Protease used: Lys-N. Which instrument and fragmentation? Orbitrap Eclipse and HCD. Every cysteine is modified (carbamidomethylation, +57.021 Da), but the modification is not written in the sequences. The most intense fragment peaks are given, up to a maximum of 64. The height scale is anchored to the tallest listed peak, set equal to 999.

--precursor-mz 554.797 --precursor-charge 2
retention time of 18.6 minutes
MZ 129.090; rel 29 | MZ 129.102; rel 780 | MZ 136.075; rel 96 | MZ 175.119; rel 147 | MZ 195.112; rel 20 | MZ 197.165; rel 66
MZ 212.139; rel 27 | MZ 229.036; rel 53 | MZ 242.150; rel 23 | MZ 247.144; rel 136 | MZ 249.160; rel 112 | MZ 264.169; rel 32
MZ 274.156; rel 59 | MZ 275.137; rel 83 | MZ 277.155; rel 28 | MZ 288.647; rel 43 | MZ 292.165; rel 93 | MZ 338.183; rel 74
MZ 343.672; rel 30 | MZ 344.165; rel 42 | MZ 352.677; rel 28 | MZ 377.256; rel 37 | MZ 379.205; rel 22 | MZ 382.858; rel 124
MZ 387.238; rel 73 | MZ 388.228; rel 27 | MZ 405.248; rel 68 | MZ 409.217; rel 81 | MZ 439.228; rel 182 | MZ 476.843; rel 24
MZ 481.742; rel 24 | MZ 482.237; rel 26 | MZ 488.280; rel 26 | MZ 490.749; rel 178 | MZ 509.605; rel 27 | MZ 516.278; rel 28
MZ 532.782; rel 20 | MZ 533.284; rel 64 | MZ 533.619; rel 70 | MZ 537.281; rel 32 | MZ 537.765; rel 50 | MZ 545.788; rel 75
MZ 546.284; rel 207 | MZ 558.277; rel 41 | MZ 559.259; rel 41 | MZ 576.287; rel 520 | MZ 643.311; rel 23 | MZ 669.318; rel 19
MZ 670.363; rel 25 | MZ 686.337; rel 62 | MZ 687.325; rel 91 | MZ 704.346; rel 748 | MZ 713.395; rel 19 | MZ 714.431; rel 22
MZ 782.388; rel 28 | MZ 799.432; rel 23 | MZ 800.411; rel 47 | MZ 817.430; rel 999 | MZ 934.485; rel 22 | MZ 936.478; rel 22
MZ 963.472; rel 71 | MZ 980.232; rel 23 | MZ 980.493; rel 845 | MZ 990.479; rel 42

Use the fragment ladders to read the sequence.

For the precursor at m/z 554.797 in charge state 2+, the neutral mass is 1107.579 Da.

The y-ion series, read from the C-terminus, with a start of 19.018 (water plus a proton):
y1 175.119: +156.101 = R
y2 338.183: +163.064 = Y
y3 439.228: +101.045 = T
y4 576.287: +137.059 = H
y5 704.346: +128.059 = Q
y6 817.430: +113.084 = L/I
y7 980.493: +163.063 = Y
Delta (MH+ - last y): 128.09 = K

Stepping through the b ions from the N-terminus, beginning from a proton (1.007):
b2 292.165: +291.158 = a mass that would fit K + Y
b3 405.248: +113.083 = L/I
b5 670.363: +265.115 = a mass that would fit H + Q
Delta (MH+ - H2O - last b): 420.21 = an unassigned stretch

The spectrum is assigned to KYIQHTYR, calculated mass 1107.583 Da. Note that the steps do not separate L from I.

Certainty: 99%
Peak assignments: 817.430: y6, 980.493: y7, 704.346: y5, 576.287: y4, 546.284: p-NH3²⁺, 439.228: y3, 490.749: y7²⁺, 175.119: y1, 249.160: internal-YI-CO, 136.075: immonium Y, 292.165: b2, 687.325: y5-NH3, 275.137: b2-NH3, 409.217: y6²⁺, 545.788: p-H2O²⁺, 338.183: y2, 387.238: b3-H2O, 963.472: y7-NH3, 405.248: b3, 686.337: y5-H2O, 274.156: b2-H2O, 288.647: y4²⁺, 344.165: y5-NH3²⁺, 559.259: y4-NH3, 558.277: y4-H2O, 377.256: a3, 264.169: a2, 343.672: y5-H2O²⁺, 277.155: internal-YI, 516.278: b4-NH3, 352.677: y5²⁺, 482.237: y7-NH3²⁺, 670.363: b5, 481.742: y7-H2O²⁺, 242.150: internal-IQ, 379.205: internal-IQH